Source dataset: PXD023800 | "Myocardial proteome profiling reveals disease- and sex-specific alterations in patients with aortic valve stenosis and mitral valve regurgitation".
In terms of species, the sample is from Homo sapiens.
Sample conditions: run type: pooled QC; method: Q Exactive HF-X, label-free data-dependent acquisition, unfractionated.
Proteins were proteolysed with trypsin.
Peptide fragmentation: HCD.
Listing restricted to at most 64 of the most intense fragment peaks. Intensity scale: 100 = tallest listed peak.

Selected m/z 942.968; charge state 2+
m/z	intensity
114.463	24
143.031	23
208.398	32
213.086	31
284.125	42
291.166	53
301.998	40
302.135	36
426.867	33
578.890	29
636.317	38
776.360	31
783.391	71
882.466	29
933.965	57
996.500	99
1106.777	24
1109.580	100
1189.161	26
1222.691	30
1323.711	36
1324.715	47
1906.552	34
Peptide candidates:
1. ETAMETLINVFHAHSGK (prob. 99%)
Modifications: none | Calculated monoisotopic mass: 1883.9200 Da | From protein: Protein S100-A1 (S100A1, P23297) | Residues: 6-22 | Taxon: Homo sapiens | Specificity: one end was not made by the enzyme | Order not fixed by the main ion series: E1-A3, M4-E5, H12-H14, S15-K17
Marked peaks: 1109.580 is y10 | 996.500 is y9 | 783.391 is y7 | 933.965 is parent-H2O^2 | 291.166 is y3 | 1324.715 is y12 M+1 | 284.125 is b3-H2O | 636.317 is y6 | 302.135 is b3 | 1323.711 is y12 | 213.086 is b2-H2O | 776.360 is b7 | 1222.691 is y11 | 882.466 is y8